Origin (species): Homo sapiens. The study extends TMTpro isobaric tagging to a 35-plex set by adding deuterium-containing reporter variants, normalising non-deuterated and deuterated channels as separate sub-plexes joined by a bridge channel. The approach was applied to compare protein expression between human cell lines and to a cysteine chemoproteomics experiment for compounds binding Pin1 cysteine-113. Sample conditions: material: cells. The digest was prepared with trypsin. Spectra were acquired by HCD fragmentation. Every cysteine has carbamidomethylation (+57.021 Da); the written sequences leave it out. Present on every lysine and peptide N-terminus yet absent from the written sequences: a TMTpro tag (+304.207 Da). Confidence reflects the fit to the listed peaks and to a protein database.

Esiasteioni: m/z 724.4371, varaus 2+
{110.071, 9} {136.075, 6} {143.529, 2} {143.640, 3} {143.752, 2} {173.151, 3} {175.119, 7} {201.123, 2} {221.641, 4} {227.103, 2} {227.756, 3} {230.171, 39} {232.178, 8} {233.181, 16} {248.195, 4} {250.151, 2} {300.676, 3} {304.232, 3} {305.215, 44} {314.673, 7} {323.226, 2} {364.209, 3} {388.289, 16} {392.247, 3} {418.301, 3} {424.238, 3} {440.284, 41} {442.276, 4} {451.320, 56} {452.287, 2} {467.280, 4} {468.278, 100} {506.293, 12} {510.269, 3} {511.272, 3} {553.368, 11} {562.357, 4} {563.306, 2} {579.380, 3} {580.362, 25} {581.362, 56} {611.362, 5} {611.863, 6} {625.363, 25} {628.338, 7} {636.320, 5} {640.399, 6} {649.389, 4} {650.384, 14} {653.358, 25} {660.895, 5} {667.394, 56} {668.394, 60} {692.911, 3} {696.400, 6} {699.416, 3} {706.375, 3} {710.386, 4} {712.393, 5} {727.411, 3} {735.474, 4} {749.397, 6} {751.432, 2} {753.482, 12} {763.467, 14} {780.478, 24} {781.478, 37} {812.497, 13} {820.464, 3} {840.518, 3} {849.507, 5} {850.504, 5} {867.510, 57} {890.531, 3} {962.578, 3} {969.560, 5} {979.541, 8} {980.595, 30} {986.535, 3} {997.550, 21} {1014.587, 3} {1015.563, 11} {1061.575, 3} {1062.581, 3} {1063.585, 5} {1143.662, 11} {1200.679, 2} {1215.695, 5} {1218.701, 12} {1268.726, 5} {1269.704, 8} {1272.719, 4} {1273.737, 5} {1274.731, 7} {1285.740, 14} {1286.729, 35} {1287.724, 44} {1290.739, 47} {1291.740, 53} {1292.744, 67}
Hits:
1) YLSLSEK (prob. 0.75)
2) YISLSEK (prob. 0.25)
The sequence fits with Ile and with Leu.
Observed mass: 1446.860 Da
Annotated peaks for the first candidate: 136.08 (immonium Y), 201.12 (int(LS)), 305.22 (cleaved tag), 440.28 (a1), 451.32 (y1), 468.28 (b1), 553.37 (a2), 562.36 (y2-H2O), 580.36 (y2), 581.36 (b2), 640.40 (a3), 649.39 (y3-H2O), 650.38 (b3-H2O), 667.39 (y3), 668.39 (b3), 753.48 (a4), 763.47 (b4-H2O), 780.48 (y4), 781.48 (b4), 849.51 (y5-H2O), 850.50 (b5-H2O), 867.51 (y5), 962.58 (y6-H2O), 969.56 (a6), 979.54 (b6-H2O), 980.60 (y6), 997.55 (b6)